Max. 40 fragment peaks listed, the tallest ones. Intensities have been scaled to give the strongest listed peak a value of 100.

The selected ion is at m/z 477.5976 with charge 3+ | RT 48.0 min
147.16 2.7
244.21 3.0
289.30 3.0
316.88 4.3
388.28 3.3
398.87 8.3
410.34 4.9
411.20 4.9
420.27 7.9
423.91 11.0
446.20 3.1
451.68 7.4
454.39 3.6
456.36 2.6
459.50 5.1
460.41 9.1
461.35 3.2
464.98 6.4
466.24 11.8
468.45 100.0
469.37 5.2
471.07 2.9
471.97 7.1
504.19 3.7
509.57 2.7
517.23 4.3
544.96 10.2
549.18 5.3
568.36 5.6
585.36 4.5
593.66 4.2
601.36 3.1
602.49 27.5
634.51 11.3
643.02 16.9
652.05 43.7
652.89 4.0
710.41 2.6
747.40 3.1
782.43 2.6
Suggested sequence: KVDIEVDKEIDK
Probability correct: 99%
Intensity explained: 34%; Bonds covered: 8 of 11
Marked peaks: 147.16 (y1), 423.91 (y7(2+)), 456.36 (b4), 504.19 (y4), 544.96 (y9(2+)), 568.36 (b5-17), 602.49 (y10(2+)), 643.02 (b11(2+) or y11-18(2+)), 652.05 (y11(2+)), 747.40 (y6)

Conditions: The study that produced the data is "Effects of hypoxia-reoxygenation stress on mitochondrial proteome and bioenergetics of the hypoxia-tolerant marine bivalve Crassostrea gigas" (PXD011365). The sample analysed here came from Magallana gigas. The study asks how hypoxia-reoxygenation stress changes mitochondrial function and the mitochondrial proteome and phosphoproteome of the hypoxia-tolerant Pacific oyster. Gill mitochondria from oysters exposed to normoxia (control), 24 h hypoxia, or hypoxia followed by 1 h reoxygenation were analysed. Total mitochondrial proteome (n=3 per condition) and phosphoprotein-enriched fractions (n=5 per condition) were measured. Cleavage enzyme: trypsin. The fragments were produced by CID. MS2 resolution: low (0.5 m/z tolerance).